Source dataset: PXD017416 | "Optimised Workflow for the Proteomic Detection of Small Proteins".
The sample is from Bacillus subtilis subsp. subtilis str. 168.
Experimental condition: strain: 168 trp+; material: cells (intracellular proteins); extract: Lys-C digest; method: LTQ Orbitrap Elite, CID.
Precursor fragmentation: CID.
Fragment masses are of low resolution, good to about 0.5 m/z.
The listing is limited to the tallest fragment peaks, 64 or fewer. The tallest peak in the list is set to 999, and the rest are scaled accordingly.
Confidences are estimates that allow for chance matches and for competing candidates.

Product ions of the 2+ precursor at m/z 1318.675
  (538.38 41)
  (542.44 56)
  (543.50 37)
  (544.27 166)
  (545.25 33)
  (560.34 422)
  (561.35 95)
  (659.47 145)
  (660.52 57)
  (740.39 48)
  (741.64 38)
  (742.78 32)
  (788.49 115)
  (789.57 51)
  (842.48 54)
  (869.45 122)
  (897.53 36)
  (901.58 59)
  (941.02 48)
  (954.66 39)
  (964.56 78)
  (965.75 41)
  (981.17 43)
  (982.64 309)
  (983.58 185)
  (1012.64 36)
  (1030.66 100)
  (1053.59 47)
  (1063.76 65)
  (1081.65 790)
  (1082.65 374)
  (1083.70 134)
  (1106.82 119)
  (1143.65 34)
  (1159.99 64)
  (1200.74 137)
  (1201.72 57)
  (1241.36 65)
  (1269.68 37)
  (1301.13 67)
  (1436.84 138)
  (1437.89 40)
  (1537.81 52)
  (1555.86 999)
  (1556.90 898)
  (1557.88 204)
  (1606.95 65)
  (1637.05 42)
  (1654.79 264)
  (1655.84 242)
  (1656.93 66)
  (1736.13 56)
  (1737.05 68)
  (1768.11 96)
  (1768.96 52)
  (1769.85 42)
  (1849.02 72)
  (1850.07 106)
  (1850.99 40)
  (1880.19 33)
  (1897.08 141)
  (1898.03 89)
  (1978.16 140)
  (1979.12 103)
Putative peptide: VGYSHPVEIVPEEGIEIEVPSQTK (99%)
Calculated mass: 2635.3381 Da | Intensity explained: 85% | Bonds covered: 12 of 23 | Taxon: Bacillus subtilis | Cleavage: one end was not made by the enzyme | Order not shown by the fragments: V1-H5, P6-V7, P11-E13, P20-K24
Matched peaks: y5-H2O (542.44), b5 (544.27), b5 M+1 (545.25), y5 (560.34), y5 M+1 (561.35), y6 (659.47), y6 M+1 (660.52), b7 (740.39), y7 (788.49), y7 M+1 (789.57), b8 (869.45), y8 (901.58), a9 (954.66), b9-H2O (964.56), b9-H2O M+1 (965.75), b9 (982.64), b9 M+1 (983.58), y9-H2O (1012.64), y9 (1030.66), a10 (1053.59), b10-H2O (1063.76), b10 (1081.65), b10 M+1 (1082.65), y20-H2O^2 (1106.82), y10 (1143.65), y11 (1200.74), y11 M+1 (1201.72), b13 (1436.84), b13 M+1 (1437.89), y14-H2O (1537.81), y14 (1555.86), y14 M+1 (1556.90), b15 (1606.95), y15-H2O (1637.05), y15 (1654.79), y15 M+1 (1655.84), b16 (1736.13), b16 M+1 (1737.05), y16 (1768.11), y16 M+1 (1768.96), b17 (1849.02), y17-NH3 (1880.19), y17 (1897.08), y17 M+1 (1898.03), b18 or y18-H2O (1978.16)